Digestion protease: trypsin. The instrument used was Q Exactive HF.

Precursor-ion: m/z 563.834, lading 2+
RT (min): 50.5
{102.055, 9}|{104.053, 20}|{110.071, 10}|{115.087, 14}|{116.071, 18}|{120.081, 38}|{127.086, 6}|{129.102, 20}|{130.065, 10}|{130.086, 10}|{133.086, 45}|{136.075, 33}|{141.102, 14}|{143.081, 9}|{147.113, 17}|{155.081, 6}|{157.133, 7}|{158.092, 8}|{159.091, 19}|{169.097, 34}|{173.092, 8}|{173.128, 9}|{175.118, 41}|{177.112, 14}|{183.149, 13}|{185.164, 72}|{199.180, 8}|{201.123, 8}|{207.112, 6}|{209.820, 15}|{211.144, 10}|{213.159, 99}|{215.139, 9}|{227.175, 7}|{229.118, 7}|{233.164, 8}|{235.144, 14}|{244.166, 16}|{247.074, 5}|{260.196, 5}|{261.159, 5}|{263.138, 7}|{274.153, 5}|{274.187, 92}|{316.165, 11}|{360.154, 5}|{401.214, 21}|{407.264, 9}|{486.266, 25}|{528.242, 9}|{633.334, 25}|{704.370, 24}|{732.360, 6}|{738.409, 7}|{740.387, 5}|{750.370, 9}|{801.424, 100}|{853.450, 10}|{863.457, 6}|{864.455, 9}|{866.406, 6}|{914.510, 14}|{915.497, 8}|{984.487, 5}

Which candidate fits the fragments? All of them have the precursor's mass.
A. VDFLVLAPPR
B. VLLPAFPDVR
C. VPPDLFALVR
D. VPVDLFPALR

Answer B: VLLPAFPDVR.

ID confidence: near certain
Labelled peaks:
  801.424 y7
  213.159 b2
  274.187 y2
  185.164 a2
  175.118 y1
  120.081 immonium F
  169.097 PA internal
  486.266 y4
  633.334 y5
  704.370 y6
  401.214 y7++
  141.102 PA-CO internal
  914.510 y8
  183.149 LP-CO internal
  316.165 PAF internal
  211.144 LP internal
  528.242 PAFPD internal
  199.180 LL-CO internal
  158.092 y1-NH3
  227.175 LL internal
  360.154 FPD internal